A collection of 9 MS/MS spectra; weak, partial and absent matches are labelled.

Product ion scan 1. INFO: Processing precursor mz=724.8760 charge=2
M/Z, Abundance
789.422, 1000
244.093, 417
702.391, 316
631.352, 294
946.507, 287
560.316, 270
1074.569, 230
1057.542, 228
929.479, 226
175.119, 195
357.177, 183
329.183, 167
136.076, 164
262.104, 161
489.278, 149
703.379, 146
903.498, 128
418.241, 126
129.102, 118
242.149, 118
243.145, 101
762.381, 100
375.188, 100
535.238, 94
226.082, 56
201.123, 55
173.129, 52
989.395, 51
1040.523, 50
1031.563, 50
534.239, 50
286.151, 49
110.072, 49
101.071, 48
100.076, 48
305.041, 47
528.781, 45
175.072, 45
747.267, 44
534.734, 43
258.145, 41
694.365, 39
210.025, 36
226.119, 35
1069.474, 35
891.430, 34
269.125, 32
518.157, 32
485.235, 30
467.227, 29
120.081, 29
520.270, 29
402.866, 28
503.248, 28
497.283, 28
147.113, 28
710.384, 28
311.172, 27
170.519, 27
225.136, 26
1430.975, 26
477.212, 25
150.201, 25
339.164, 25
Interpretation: SSSIQR[+0.9840]SAAAAAATR [99%]
Calculated mass: 1447.7379 Da; Order not shown by the fragments: A12-T14
Annotated peaks:
101.071  immonium Q
173.129  int. SI-CO
175.072  b2
175.119  y1
201.123  int. SI
242.149  int. IQ
244.093  b3-H2O
262.104  b3
286.151  int. QR[+0.9840]
311.172  int. SIQ-H2O
329.183  int. SIQ
357.177  b4-H2O
375.188  b4
418.241  y4
485.235  b5-H2O
489.278  y5
503.248  b5
528.781  y11-H2O++
560.316  y6
631.352  y7
702.391  y8
789.422  y9
929.479  y10-NH3
946.507  y10
1057.542  y11-NH3
1074.569  y11

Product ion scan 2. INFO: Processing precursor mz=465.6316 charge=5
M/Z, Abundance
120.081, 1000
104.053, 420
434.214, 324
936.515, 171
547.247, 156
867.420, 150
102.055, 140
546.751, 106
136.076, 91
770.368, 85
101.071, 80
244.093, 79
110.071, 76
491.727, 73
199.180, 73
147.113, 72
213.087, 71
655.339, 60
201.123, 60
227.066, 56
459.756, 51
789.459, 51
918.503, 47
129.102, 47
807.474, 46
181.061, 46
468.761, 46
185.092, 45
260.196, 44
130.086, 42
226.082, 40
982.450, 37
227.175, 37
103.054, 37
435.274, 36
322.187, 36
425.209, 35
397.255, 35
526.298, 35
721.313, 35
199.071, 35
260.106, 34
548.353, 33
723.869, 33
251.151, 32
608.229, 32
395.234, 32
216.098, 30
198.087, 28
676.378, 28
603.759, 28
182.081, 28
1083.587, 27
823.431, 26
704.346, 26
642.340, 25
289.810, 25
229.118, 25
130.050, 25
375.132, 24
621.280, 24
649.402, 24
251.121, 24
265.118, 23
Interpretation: ILAHLTGTEFMQDPDEEHLK [99%]
Calculated mass: 2323.1154 Da; Order not shown by the fragments: A3-H4, G7-T8, M11-Q12
Annotated peaks:
101.071  immonium Q
102.055  immonium E
104.053  immonium M
110.071  immonium H
120.081  immonium F
129.102  y1-H2O
130.086  y1-NH3
147.113  y1
185.092  int. DP-CO
199.180  a2
213.087  int. DP
216.098  int. QD-CO
227.175  b2
244.093  int. QD
251.151  int. HL
260.106  int. MQ
260.196  y2
289.810  y7+++
322.187  int. LAH
375.132  int. MQD
395.234  b8-H2O++
397.255  y3
425.209  y7-H2O++
434.214  y7++
435.274  b4
459.756  b9-H2O++
468.761  b9++
491.727  y8++
526.298  y4
546.751  y9-H2O++
547.247  y9-NH3++
548.353  b5
608.229  int. PDEEH
621.280  y10++
649.402  b6
655.339  y5
721.313  int. PDEEHL
770.368  y6
789.459  b8-H2O
807.474  b8
867.420  y7
918.503  b9-H2O
936.515  b9
982.450  y8
1083.587  b10

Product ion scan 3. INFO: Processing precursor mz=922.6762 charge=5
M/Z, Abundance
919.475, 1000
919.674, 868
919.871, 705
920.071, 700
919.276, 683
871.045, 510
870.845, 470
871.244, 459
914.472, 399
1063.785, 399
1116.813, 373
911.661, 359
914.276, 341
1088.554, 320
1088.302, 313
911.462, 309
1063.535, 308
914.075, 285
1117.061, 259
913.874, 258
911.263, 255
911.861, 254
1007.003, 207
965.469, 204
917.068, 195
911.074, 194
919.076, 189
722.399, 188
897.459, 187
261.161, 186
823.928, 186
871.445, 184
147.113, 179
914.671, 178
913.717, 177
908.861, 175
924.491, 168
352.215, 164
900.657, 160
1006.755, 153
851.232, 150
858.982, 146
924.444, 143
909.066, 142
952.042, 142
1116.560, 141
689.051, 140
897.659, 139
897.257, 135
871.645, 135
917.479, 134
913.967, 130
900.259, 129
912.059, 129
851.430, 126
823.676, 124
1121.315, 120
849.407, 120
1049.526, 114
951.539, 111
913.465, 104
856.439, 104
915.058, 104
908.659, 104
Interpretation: LFVGGIKEDTEEHHLRDYFEEYGKIDTIEIITDRQSGKK [60%]; something unlisted [40%]
Annotated peaks:
147.113  y1
261.161  b2
352.215  y6++
689.051  y18+++
858.982  y15++
919.076  precursor-H2O^5
919.276  precursor-NH3^5
919.475  precursor-NH3^5 isotope
919.674  precursor-NH3^5 2nd isotope
919.871  precursor-NH3^5 3rd isotope
951.539  y17++
952.042  y17++ isotope

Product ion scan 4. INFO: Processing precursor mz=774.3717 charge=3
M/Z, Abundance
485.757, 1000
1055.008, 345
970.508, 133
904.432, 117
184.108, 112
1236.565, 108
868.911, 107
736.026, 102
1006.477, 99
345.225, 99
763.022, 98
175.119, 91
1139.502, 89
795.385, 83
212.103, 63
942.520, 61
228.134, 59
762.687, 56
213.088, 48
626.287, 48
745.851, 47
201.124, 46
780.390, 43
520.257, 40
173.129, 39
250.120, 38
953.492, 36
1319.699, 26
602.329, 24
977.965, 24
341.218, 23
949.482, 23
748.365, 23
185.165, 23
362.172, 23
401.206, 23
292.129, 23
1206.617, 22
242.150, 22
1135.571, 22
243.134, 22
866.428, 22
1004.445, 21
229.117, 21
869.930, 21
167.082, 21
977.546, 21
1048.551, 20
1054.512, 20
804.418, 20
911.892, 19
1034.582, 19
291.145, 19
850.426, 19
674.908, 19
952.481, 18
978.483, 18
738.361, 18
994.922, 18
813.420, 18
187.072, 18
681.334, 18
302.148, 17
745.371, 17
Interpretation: NPPGFAFVEFEDPRDAADAVR picked at isotope +1 [90%]
Calculated mass: 2319.0920 Da; Order not shown by the fragments: F10-D12, P13-D15, A16-D18, A19-V20
Annotated peaks:
175.119  y1
184.108  a2
187.072  int. DA
201.124  int. VE-CO
212.103  b2
213.088  int. DP
229.117  int. VE
291.145  b3-H2O
292.129  b3-NH3
345.225  y3
485.757  y9++
520.257  int. PGFAF
602.329  y6
626.287  int. PRDAAD
681.334  y12++
736.026  y20+++
745.851  y13++
795.385  y14++
868.911  y15++
904.432  y16++
952.481  y9-H2O
953.492  y9-NH3
970.508  y9
977.965  y17++
1006.477  y18++
1055.008  y19++

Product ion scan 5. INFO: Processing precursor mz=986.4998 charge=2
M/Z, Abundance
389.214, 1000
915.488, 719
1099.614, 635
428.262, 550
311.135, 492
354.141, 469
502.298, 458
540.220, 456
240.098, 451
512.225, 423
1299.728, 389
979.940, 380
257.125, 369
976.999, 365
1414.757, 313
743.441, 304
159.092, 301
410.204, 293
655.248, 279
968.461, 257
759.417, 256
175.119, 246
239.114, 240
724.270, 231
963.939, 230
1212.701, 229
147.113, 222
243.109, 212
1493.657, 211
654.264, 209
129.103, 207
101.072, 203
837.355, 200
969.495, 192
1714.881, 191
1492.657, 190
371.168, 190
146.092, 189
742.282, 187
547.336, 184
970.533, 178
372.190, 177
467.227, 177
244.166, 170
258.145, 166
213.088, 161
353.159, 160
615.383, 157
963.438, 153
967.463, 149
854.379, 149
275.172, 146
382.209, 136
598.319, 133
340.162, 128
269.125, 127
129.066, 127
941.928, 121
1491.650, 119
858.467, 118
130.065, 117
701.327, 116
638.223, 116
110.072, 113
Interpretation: QQNWDSLIAGDQLINQK picked at isotope +1 [90%]
Calculated mass: 1969.9858 Da; Order not shown by the fragments: I8-A9
Annotated peaks:
101.072  a1
129.066  int. AG
129.103  y1-H2O
147.113  y1
159.092  immonium W
239.114  b2-H2O
240.098  b2-NH3
243.109  int. QN
257.125  b2
258.145  y2-NH3
275.172  y2
353.159  b3-H2O
354.141  b3-NH3
371.168  b3
372.190  y3-NH3
389.214  y3
502.298  y4
540.220  b4-NH3
615.383  y5
654.264  b5-H2O
655.248  b5-NH3
742.282  b6-NH3
743.441  y6
854.379  b7-H2O
858.467  y7
915.488  y8
967.463  b8-H2O
968.461  b8-H2O isotope
969.495  y9-NH3
976.999  precursor-H2O++
1099.614  y10
1212.701  y11
1299.728  y12
1414.757  y13
1714.881  y15

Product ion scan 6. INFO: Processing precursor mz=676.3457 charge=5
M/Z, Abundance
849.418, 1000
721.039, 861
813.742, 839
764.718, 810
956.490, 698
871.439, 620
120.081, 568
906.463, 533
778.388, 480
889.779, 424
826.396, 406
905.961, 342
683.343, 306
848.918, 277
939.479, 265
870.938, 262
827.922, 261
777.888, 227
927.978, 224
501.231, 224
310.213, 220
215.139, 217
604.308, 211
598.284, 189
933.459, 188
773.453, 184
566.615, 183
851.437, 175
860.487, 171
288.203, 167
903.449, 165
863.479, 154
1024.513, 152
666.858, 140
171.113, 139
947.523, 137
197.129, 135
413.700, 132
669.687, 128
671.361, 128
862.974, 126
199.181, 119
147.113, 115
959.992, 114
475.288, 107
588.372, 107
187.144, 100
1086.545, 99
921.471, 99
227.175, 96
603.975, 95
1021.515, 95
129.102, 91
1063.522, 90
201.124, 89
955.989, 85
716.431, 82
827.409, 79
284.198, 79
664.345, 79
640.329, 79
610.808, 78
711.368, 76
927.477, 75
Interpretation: KQDEPIDLFMIEIMEMKHKSETDTSLIR [90%]
Calculated mass: 3376.6717 Da; Order not shown by the fragments: K1-E4, M14-K19, S20-L26, I27-R28
Annotated peaks:
120.081  b2-H2O++
199.181  int. LI-CO
201.124  int. SL
227.175  int. LI
288.203  y2
413.700  b7++
501.231  b4
598.284  b5
640.329  y16+++
683.343  y17+++
711.368  b6
721.039  y18+++
764.718  y19+++
778.388  b13-NH3++
813.742  y20+++
826.396  b7
851.437  y21+++
889.779  y22+++
903.449  y15++
921.471  b8-H2O
927.477  y23+++
939.479  b8
959.992  y16++
1021.515  y9
1024.513  y17++
1086.545  b9

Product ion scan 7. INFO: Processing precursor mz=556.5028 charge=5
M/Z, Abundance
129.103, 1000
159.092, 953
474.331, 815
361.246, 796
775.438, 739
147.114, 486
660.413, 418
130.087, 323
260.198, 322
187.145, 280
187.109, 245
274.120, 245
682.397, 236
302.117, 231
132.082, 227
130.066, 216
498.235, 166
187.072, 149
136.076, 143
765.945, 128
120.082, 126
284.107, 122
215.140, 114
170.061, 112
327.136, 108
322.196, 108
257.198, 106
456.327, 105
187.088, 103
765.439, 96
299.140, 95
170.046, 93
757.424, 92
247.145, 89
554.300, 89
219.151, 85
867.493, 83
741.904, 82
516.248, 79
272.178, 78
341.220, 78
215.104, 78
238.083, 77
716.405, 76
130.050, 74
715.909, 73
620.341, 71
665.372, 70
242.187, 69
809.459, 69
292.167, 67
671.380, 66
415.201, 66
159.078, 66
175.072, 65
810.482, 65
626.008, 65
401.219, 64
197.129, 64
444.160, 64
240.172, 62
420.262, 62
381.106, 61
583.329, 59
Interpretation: KKYYVKTYKIDVSSNGEDWITIK [99%]
Calculated mass: 2777.4640 Da; Order not shown by the fragments: K6-D11, S13-E17
Annotated peaks:
129.103  b2++
130.087  y1-NH3
136.076  immonium Y
147.114  y1
159.078  int. GE-CO
159.092  immonium W
175.072  int. SS
187.072  int. GE
187.109  int. VS
187.145  int. IT-CO
197.129  int. IT-H2O
215.104  int. DV
215.140  int. IT
240.172  b2-NH3
242.187  y2-H2O
257.198  b2
260.198  y2
274.120  int. DW-CO
292.167  b4++
299.140  int. YY-CO
302.117  int. DW
322.196  y5-NH3++
327.136  int. YY
361.246  y3
401.219  int. WIT
415.201  int. DWI
420.262  b3
474.331  y4
516.248  int. DWIT
554.300  int. KYYV
583.329  b4
660.413  y5
665.372  b5-NH3
682.397  b5
715.909  b11++
716.405  b11++ isotope
757.424  y6-H2O
765.439  b12++
765.945  b12++ isotope
775.438  y6

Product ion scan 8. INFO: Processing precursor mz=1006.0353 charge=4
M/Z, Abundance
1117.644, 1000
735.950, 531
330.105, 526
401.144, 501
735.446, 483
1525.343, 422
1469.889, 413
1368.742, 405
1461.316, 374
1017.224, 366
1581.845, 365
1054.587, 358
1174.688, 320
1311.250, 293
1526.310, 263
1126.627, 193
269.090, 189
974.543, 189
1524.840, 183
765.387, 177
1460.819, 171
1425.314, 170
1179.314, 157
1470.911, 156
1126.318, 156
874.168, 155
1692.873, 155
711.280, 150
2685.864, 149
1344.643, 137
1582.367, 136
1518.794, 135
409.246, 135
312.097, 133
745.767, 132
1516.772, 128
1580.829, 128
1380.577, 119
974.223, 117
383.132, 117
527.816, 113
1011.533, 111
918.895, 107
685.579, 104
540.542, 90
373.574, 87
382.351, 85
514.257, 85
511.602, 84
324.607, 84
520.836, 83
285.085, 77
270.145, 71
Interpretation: [+43.0058]-DGNASGTTLLEALDC[+57.0215]ILPPTRPTDKPLRLPLQDVYK [55%]; something unlisted [45%]
Annotated peaks:
312.097  b3-H2O
330.105  b3
383.132  b4-H2O
401.144  b4
409.246  y3
735.446  y12++
735.950  y12++ isotope
874.168  y22+++
1054.587  y27+++
1117.644  y19++
1469.889  y12
1524.840  y26++
1525.343  y26++ isotope

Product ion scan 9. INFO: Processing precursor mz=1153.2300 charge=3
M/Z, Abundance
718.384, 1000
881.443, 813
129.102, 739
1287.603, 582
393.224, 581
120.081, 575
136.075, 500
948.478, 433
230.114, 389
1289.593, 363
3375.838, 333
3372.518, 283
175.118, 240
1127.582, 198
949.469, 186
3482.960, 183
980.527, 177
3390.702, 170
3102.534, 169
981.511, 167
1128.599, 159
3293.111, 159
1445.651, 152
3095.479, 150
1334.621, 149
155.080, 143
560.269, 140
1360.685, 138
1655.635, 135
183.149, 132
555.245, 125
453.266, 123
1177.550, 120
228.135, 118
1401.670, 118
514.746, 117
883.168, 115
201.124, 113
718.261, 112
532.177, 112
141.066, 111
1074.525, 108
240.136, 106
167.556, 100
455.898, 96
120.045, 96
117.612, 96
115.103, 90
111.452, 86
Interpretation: [+43.0058]-QFWRYFAGNLASGGAAGATSLC[+57.0215]FVYPLDFAR picked at isotope +1 [60%]; something unlisted [40%]
Annotated peaks:
120.081  immonium F
136.075  immonium Y
175.118  y1
201.124  int. SL
228.135  int. NL
230.114  int. GAT
393.224  y3
718.384  y6
881.443  y7
949.469  y18-H2O++
980.527  y8
1127.582  y9
1287.603  y10

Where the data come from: Organism(s): Homo sapiens. Enzyme used for proteolysis: trypsin. How were the ions fragmented? By HCD.